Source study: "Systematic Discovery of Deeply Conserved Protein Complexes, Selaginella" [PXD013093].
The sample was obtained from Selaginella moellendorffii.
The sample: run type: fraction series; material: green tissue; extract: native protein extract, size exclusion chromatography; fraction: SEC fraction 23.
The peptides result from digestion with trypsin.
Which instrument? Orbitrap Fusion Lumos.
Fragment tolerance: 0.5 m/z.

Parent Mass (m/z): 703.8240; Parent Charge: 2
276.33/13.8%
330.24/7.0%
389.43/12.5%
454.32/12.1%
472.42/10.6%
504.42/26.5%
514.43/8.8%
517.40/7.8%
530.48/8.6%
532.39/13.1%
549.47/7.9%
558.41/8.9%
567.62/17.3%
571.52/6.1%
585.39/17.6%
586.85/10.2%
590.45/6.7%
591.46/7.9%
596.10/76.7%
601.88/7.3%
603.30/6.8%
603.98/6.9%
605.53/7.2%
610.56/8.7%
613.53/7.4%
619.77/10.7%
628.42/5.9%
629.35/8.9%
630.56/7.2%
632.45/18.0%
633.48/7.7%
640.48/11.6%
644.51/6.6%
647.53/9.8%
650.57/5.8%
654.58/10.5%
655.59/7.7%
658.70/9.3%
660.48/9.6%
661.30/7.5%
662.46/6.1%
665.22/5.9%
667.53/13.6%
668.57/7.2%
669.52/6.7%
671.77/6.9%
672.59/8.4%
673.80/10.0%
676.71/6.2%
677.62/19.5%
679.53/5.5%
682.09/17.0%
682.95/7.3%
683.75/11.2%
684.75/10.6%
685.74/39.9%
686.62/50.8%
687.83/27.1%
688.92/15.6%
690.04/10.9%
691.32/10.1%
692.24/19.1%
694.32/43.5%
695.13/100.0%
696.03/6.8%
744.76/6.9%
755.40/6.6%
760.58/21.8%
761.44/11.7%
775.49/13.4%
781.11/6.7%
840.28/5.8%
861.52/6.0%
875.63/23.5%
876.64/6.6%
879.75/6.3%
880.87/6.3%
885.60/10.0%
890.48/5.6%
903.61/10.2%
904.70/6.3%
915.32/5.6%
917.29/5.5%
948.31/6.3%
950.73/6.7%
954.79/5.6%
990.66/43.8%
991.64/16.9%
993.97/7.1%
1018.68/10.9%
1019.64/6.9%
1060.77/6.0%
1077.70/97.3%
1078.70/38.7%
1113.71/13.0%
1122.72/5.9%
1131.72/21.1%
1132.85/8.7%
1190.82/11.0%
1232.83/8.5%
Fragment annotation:
276.33,y2
389.43,y3
504.42,y4
632.45,y5
760.58,y6
875.63,y7
990.66,y8
1077.70,y9
1190.82,y10
596.10,y10^2+
330.24,b3
532.39,b5
647.53,b6
775.49,b7
903.61,b8
1018.68,b9
1131.72,b10
1232.83,b11
514.43,b5-18
629.35,b6-18
885.60,b8-18
1113.71,b10-18
695.13,precursor-18^2+
633.48,y5 iso1
761.44,y6 iso1
876.64,y7 iso1
904.70,b8 iso1
991.64,y8 iso1
1019.64,b9 iso1
1078.70,y9 iso1
1132.85,b10 iso1
Proposed sequence: TDISDDQQDITR
P(correct): 99%
PTMs: none
Formula: C55H91N17O26
Theoretical neutral mass: 1405.6321 Da
Mass error: +0.9 ppm
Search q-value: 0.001